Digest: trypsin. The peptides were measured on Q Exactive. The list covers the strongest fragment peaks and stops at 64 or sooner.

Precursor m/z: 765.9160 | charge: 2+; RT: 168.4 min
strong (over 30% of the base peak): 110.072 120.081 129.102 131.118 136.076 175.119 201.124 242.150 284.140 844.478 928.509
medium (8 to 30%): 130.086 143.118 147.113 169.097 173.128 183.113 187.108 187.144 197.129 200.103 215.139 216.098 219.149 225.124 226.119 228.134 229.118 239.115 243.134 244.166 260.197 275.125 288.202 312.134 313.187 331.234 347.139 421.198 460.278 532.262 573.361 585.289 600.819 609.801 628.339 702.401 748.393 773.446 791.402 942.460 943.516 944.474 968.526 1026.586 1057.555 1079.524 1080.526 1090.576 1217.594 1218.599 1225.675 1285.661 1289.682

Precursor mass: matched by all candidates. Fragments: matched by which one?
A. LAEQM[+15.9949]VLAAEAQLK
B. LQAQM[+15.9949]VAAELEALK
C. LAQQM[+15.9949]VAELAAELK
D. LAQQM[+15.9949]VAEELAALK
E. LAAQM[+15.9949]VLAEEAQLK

Answer: B

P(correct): 0.99
Fragment ions: {"129.102": "y1-H2O+", "130.086": "y1-NH3+", "147.113": "y1+", "225.124": "b2-NH3+", "242.150": "b2+", "260.197": "y2+", "313.187": "b3+", "331.234": "y3+", "347.139": "AQM[+15.9949] internal", "460.278": "y4+", "573.361": "y5+", "600.819": "y11-H2O++", "702.401": "y6+", "773.446": "y7+", "844.478": "y8+", "1026.586": "y10-CH4SO+", "1090.576": "y10+", "1225.675": "y12-CH4SO+", "1289.682": "y12+"}